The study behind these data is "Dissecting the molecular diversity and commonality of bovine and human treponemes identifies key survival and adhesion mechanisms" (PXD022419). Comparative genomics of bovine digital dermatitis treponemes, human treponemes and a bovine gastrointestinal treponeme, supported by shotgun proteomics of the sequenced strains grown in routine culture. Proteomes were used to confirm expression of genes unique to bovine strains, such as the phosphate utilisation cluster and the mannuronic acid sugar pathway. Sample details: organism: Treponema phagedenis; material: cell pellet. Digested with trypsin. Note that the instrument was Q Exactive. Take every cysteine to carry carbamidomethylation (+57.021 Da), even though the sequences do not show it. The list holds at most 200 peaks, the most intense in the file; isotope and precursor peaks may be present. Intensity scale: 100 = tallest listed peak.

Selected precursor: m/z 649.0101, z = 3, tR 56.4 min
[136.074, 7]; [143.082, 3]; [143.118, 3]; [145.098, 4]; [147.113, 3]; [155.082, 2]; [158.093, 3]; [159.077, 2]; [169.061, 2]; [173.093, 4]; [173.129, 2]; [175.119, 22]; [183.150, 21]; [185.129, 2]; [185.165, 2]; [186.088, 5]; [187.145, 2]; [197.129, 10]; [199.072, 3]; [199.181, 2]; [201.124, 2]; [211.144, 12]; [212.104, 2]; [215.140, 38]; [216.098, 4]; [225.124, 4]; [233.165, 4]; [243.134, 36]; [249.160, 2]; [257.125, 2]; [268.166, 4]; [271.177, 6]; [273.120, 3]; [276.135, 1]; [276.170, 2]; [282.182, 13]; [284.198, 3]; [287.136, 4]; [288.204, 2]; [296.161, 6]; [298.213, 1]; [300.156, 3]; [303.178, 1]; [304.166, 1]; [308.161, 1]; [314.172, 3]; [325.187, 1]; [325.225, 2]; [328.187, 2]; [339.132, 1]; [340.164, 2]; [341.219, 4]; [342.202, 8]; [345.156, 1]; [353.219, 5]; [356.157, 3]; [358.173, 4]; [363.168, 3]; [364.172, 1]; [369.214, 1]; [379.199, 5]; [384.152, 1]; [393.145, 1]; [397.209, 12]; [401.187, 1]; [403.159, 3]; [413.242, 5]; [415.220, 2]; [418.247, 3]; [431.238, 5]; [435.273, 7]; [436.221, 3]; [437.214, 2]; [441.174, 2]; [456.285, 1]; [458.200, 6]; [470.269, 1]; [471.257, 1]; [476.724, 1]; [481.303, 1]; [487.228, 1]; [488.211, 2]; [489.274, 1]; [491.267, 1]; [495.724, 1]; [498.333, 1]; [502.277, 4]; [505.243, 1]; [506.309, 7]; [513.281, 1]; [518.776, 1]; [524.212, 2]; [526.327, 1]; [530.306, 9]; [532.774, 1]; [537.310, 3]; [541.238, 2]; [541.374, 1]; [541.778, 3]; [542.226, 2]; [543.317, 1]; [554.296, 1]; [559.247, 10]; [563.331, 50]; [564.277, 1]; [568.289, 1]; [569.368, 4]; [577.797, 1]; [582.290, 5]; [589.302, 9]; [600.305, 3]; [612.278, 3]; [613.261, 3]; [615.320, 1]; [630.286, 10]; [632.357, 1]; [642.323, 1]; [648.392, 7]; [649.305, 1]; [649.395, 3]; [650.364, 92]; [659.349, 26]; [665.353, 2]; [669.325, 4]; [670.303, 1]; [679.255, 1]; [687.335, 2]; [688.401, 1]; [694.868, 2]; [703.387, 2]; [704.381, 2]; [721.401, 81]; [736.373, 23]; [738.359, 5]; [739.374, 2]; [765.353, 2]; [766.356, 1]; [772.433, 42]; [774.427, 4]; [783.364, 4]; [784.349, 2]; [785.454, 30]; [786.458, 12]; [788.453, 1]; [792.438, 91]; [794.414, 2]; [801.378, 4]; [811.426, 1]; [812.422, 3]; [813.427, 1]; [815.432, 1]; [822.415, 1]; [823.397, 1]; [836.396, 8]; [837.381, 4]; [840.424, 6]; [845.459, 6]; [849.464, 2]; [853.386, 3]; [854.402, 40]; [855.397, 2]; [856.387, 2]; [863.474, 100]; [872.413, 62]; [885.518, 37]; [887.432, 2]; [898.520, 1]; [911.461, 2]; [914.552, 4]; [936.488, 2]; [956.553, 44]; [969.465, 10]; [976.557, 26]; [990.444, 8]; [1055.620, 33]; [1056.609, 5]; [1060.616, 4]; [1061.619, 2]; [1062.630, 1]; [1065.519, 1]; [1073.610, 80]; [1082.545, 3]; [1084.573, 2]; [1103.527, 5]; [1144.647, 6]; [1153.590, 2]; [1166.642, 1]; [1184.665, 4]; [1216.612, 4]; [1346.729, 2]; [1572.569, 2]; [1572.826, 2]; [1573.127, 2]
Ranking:
1. EIATGQSNAPLAAASGAFIR [0.99]
PTMs: none; Calculated mass: 1944.0065 Da; Intensity explained: 56%; Measured neutral mass: 1944.008 Da; Order taken from the database: E1-I2, G5-Q6, A14-S15
Interpreted peaks: 175.119 -> y1, 288.204 -> y2, 435.273 -> y3, 506.309 -> y4, 563.331 -> y5, 721.401 -> y7, 792.438 -> y8, 863.474 -> y9, 976.557 -> y10, 1073.610 -> y11, 537.310 -> y11^2, 1144.647 -> y12, 243.134 -> b2, 314.172 -> b3, 415.220 -> b4, 600.305 -> b6, 687.335 -> b7, 801.378 -> b8, 872.413 -> b9, 969.465 -> b10, 1082.545 -> b11, 1153.590 -> b12, 158.093 -> y1-NH3, 271.177 -> y2-NH3, 418.247 -> y3-NH3, 632.357 -> y6-H2O, 703.387 -> y7-H2O, 704.381 -> y7-NH3, 774.427 -> y8-H2O, 845.459 -> y9-H2O, 225.124 -> b2-H2O, 296.161 -> b3-H2O, 397.209 -> b4-H2O, 582.290 -> b6-H2O, 669.325 -> b7-H2O, 670.303 -> b7-NH3, 783.364 -> b8-H2O, 784.349 -> b8-NH3, 854.402 -> b9-H2O, 1065.519 -> b11-NH3, 215.140 -> a2, 143.082 -> int(AA), 145.098 -> int(AT-CO), 155.082 -> int(AT-H2O), 159.077 -> int(TG), 173.093 -> int(AT), 183.150 -> int(PL-CO), 185.129 -> int(IA), 186.088 -> int(GQ), 211.144 -> int(PL), 216.098 -> int(QS), 273.120 -> int(GQS), 276.135 -> int(GAF), 282.182 -> int(APL), 287.136 -> int(TGQ), 353.219 -> int(APLA), 358.173 -> int(ATGQ), 363.168 -> int(SGAF), 364.172 -> int(SGAF) iso1
Looks chimeric with: LEVALIENIQR, 2+, precursor 649.38. Ions: 303.178 -> y2, 342.202 -> b3, 413.242 -> b4, 526.327 -> b5, 530.306 -> y4, 659.349 -> y5, 772.433 -> y6, 885.518 -> y7, 956.553 -> y8, 1055.620 -> y9, 1184.665 -> y10